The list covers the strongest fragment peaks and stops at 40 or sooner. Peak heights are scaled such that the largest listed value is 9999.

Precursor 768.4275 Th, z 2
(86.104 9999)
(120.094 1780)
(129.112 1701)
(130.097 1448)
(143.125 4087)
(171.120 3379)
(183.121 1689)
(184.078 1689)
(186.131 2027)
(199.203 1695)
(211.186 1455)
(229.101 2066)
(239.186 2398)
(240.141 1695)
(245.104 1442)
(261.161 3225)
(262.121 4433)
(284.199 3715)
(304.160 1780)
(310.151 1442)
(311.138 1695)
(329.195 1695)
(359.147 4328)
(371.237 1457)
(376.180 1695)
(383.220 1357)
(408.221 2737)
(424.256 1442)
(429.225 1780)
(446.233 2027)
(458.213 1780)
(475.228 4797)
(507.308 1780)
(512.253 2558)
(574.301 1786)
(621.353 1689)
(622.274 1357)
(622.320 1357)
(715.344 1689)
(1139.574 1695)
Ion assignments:
y2 261.161
y3 408.221
y4 507.308
y5 621.353
y10 1139.574
b2 171.120
b3 284.199
a2 143.125
Proposed sequence: GLLLSAVFNNVFNK
Est. probability: 99%
Next best: nothing close
Mods: none; Precursor error: -6.7 ppm; Explained intensity: 24%; Cleavages seen: 7 of 13; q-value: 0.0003; Stretches of unproven order: G1-L2, S5-N9, N13-K14

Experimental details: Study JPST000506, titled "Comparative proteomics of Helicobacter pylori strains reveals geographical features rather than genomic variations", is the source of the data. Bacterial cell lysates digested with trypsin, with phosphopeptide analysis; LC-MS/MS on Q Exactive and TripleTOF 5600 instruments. Experimental condition: organism: Helicobacter pylori. The protein sample was treated with trypsin for digestion.